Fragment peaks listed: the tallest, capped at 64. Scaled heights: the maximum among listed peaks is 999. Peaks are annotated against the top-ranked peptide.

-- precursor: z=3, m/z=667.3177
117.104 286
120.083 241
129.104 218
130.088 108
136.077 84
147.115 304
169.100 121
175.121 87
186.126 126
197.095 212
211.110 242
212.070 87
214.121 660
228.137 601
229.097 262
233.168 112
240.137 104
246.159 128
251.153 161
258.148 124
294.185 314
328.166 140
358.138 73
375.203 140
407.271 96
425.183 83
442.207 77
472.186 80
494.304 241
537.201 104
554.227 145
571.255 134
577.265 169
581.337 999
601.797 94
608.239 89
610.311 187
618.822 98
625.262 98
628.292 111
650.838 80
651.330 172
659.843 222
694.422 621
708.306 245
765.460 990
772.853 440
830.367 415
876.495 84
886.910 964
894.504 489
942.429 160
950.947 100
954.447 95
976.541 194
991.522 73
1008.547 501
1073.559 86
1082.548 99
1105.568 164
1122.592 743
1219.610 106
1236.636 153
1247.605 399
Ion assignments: {"y15++": 886.910, "b2": 228.137, "y13++": 772.853, "y14++": 830.367, "y6": 708.306, "b2-NH3": 211.110, "imm(F)": 120.083, "y5": 577.265, "y16-NH3++": 942.429, "y3": 375.203, "y2": 246.159, "y16++": 950.947, "y8": 954.447, "y1": 175.121}
Rank 1: VQIDGDRFDFVMSDEAR
Reliability: near certain
Competing matches: none close
Formula: C85H130N24O30S
Calculated mass: 1998.9105 Da
Explained intensity: 26%
Bonds covered: 10 of 16
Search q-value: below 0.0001
Source protein: Deoxynucleoside kinase (KII88_08805, A0AB35G183)
Position in protein: 181-197
Taxon: Leuconostoc gelidum
Observed mass: 1998.931 Da
Order not shown by the fragments: G5-D9, F10-V11, S13-D14

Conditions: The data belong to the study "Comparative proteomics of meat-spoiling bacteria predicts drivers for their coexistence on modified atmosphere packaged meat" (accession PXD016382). Recorded for this sample: material: bacterial cells; medium: meat simulation medium; time: exponential growth phase. Digestion enzyme: trypsin. Spectra were recorded on Q Exactive HF-X using HCD fragmentation.